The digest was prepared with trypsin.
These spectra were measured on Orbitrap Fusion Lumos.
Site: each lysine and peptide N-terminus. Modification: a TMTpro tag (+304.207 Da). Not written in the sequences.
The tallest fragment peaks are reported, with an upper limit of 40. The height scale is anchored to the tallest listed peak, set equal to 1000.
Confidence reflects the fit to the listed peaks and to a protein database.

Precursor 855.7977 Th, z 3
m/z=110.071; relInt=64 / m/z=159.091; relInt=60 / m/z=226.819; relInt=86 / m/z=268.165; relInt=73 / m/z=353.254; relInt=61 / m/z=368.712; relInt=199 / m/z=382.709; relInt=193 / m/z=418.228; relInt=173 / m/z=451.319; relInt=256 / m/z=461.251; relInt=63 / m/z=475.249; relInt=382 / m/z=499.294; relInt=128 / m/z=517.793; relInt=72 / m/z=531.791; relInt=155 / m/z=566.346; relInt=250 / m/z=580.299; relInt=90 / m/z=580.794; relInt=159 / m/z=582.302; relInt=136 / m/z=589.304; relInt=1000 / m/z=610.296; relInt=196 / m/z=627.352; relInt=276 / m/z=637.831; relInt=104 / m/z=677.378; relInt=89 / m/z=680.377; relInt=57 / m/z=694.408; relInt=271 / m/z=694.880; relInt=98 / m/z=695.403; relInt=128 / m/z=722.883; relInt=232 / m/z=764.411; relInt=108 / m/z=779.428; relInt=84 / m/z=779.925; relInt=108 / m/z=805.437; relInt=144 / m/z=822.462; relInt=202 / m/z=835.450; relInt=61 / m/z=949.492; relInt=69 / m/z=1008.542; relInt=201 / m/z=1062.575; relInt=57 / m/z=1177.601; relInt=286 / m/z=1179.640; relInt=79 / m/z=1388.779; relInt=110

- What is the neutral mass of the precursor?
  M = (m/z − 1.00728) × 3 = 2564.371 Da.

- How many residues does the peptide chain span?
  17 residues.

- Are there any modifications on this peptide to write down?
  None.

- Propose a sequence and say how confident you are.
  1. GHQHANLDPLGLWQQDK, very high

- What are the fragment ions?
  110.071 → H immonium
159.091 → W immonium
268.165 → internal PLG
382.709 → b4++
418.228 → b5++
451.319 → y1+
475.249 → b6++
499.294 → b2+
531.791 → b7++
566.346 → y2+
580.299 → b8-H2O++
580.794 → b8-NH3++
589.304 → b8++
627.352 → b3+
637.831 → b9++
677.378 → y3-NH3+
694.408 → y3+
722.883 → b11++
764.411 → b4+
779.428 → b12++
779.925 → b12++ isotope
805.437 → y4-NH3+
822.462 → y4+
835.450 → b5+
949.492 → b6+
1008.542 → y5+
1062.575 → b7+
1177.601 → b8+
1388.779 → y9+

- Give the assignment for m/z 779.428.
  The signal at m/z 779.428 is annotated b12++: the first 12 residues (GHQHANLDPLGL), charge 2+.

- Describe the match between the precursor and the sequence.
  Calc. m/z 855.7988, error -1.3 ppm.

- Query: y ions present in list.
  y1, y2, y3, y4, y5 and y9.